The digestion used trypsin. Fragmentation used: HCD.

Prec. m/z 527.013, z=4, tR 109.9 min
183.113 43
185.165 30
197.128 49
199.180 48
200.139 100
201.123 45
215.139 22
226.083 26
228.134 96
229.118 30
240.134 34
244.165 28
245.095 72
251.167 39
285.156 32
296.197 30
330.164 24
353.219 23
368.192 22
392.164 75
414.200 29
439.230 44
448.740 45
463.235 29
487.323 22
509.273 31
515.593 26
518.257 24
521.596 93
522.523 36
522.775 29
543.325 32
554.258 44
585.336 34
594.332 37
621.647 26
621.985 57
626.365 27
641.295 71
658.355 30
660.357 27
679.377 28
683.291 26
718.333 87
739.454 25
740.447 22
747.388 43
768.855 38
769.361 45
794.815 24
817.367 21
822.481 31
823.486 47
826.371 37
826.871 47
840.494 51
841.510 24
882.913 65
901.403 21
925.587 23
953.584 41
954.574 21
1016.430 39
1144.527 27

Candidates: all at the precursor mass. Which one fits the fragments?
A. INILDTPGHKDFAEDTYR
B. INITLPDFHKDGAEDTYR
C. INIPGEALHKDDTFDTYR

Result: A, INILDTPGHKDFAEDTYR. Matches among the b and y ions: 11 for A, 5 for B and 4 for C.

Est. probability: 0.99
Fragment annotation: 200.139 a2 | 228.134 b2 | 330.164 internal LDT | 439.230 y3 | 554.258 y4 | 641.295 y10++ | 718.333 y12++ | 768.855 y13++ | 769.361 y13++ 13C | 817.367 y14-H2O++ | 826.371 y14++ | 826.871 y14++ 13C | 882.913 y15++ | 901.403 y7 | 1016.430 y8 | 1144.527 y9